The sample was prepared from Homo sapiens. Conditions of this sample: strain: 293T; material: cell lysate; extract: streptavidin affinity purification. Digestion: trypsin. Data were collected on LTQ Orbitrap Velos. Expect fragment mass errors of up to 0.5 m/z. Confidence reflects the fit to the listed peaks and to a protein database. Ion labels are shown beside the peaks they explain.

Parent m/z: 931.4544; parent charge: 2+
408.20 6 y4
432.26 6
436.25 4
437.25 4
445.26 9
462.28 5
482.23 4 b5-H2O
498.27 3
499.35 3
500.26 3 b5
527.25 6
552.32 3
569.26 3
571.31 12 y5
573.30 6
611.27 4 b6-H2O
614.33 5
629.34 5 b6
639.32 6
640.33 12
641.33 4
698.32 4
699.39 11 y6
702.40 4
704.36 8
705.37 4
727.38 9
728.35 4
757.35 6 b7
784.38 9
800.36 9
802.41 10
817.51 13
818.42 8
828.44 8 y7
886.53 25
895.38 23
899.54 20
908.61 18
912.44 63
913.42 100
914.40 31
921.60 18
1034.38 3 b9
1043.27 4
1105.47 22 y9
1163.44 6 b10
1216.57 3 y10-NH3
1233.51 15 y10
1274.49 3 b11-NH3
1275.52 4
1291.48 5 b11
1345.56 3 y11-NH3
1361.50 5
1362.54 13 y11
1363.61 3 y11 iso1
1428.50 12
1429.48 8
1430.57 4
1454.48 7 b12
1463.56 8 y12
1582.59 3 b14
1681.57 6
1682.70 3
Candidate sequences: {"VADLTEQYNEQYGAVR[Label:13C(6)]": 0.99}
Elemental formula: C74[13C]6H122N22O29; Bonds covered: 9 of 15; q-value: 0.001; Protein's organism: Homo sapiens; Residues whose order the peaks leave open: V1-L4, Y8-N9, G13-A14, V15-R16